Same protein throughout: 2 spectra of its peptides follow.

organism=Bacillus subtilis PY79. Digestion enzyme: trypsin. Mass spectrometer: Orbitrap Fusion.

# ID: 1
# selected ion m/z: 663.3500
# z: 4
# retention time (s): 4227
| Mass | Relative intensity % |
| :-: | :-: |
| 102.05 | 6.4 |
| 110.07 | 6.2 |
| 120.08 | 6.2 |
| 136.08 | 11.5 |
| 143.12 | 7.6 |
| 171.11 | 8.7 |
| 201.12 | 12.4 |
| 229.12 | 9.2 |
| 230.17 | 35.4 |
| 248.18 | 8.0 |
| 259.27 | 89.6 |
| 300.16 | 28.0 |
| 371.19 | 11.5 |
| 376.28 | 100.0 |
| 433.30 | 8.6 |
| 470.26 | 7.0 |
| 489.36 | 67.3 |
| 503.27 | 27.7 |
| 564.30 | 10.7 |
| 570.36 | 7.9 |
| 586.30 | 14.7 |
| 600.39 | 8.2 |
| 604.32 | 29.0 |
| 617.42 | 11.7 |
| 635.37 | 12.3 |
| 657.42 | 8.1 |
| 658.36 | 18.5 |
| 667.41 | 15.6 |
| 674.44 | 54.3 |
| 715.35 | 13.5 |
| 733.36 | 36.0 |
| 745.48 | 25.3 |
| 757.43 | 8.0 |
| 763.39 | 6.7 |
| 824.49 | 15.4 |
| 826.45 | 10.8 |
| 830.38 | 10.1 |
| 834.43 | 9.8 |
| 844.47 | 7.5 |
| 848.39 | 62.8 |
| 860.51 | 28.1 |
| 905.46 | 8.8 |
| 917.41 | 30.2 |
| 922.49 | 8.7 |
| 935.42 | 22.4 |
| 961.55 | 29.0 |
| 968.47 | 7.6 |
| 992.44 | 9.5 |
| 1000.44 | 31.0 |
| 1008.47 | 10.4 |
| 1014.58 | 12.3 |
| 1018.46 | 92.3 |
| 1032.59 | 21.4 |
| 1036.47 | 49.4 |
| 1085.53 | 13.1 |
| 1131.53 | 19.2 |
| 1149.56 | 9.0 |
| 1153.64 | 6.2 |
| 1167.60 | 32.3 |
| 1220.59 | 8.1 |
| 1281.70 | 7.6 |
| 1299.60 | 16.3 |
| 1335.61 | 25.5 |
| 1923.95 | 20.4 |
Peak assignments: Imm-E (102.05); internal AV-28 (143.12); internal AV (171.11); internal DI-28 (201.12); internal DI (229.12); cleaved tag (230.17); internal IAD (300.16); internal ADIA (371.19); y1 (376.28); y2 (489.36); b3 (503.27); b4-18 (586.30); y3-17 (600.39); b4 (604.32); y3 (617.42); y4-17 (657.42); y4 (674.44); b5-18 (715.35); b5 (733.36); y5 (745.48); b6-18 (830.38); b6 (848.39); y6 (860.51); b7-18 (917.41); b7 (935.42); y7 (961.55); a8 (1008.47); y8-18 (1014.58); b8-18 (1018.46); y8 (1032.59); b8 (1036.47); b9-18 (1131.53); b9 (1149.56); y21^2+ (1167.60); b10 (1220.59); b11 (1335.61)
Leading candidate: (tmt)-SGETEDSTIADIAVATN(deam)AGQIK(tmt)
Estimated confidence: very high, 99%

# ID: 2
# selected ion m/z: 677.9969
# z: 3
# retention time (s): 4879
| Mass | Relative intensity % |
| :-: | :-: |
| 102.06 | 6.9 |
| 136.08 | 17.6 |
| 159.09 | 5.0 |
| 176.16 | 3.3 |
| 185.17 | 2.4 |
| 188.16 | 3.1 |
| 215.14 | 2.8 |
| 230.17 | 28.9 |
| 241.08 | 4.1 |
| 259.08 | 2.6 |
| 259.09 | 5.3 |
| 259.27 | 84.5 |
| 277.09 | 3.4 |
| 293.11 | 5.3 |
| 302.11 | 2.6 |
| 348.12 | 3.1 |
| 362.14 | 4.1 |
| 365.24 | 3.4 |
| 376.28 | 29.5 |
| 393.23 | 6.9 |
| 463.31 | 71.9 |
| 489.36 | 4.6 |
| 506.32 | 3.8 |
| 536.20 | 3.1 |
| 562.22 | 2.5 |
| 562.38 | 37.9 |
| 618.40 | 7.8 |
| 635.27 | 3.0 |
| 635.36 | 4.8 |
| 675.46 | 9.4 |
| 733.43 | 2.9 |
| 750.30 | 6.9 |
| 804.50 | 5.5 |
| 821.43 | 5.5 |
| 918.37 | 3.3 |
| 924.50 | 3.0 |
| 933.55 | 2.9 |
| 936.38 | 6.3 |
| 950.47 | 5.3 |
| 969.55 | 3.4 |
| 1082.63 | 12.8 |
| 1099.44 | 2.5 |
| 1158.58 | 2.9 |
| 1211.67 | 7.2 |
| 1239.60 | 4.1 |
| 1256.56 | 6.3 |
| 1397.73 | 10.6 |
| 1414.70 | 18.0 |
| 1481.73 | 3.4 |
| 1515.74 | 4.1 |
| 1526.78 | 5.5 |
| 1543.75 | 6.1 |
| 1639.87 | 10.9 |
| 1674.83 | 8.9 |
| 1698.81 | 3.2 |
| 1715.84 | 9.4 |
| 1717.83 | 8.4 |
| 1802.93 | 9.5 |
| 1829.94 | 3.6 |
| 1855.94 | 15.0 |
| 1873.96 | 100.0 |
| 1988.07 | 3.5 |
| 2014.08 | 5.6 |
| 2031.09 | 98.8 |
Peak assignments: Imm-E (102.06); Imm-Y (136.08); Imm-W (159.09); cleaved tag (230.17); internal AEM(ox) (348.12); internal M(ox)VD (362.14); y1 (376.28); y2 (463.31); b5 (536.20); y3 (562.38); b6 (635.27); y4 (675.46); b7 (750.30); y5 (804.50); b8-18 (918.37); y6 (933.55); b8 (936.38); b9 (1099.44)
Leading candidate: TSAEM(ox)VDWYEELVSK(tmt)
Estimated confidence: very high, 99%

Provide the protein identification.
Enolase (eno, P37869).

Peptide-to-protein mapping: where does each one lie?
TSAEMVDWYEELVSK (266-280), SGETEDSTIADIAVATNAGQIK (369-390).

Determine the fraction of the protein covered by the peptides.
9% of the protein: 37 of 430 residues.